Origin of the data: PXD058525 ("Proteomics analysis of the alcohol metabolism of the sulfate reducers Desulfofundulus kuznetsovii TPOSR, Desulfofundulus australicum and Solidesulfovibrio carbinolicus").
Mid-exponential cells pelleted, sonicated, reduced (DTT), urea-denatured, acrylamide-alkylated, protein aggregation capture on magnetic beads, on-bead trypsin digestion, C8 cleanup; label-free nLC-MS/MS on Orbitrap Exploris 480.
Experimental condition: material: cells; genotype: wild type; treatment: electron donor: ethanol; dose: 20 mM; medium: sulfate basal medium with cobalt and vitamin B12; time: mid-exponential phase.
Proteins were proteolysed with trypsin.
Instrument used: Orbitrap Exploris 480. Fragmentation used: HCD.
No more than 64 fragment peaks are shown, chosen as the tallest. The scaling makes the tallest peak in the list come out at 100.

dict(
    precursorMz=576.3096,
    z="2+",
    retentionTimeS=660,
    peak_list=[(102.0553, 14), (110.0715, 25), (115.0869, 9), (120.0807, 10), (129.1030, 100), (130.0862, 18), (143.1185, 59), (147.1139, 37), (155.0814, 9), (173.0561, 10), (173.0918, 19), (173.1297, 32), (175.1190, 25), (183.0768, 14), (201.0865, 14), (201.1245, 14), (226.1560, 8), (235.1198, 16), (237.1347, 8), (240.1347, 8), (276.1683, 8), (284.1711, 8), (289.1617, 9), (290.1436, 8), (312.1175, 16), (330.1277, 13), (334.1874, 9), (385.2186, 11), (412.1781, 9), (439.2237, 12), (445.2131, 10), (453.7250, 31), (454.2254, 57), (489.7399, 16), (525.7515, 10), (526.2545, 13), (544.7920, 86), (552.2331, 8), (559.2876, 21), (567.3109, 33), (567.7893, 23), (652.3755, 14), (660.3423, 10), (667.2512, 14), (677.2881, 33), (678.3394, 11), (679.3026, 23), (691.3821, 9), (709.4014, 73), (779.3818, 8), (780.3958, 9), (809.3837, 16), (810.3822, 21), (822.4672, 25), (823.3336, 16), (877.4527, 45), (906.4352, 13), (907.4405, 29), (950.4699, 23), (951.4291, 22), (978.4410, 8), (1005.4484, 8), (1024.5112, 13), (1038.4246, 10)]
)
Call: EAELGGPIHTK
Match probability: 0.98
Runners-up: none in contention
Intensity explained: 35%
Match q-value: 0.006
Measured neutral mass: 1150.605 Da
Stretches of unproven order: E1-A2, G6-I8, H9-T10
Annotated peaks: {"147.1139": "y1+ +K", "385.2186": "y3+ +HT", "652.3755": "y6+ +GPI", "709.4014": "y7+ +G", "822.4672": "y8+ +L", "201.0865": "b2+ +EA", "330.1277": "b3+ +E", "129.1030": "y1-H2O+", "130.0862": "y1-NH3+", "691.3821": "y7-H2O+", "183.0768": "b2-H2O+", "312.1175": "b3-H2O+", "102.0553": "a1+", "173.0918": "a2+", "567.3109": "prec-H2O++", "567.7893": "prec-NH3++", "110.0715": "Imm-H"}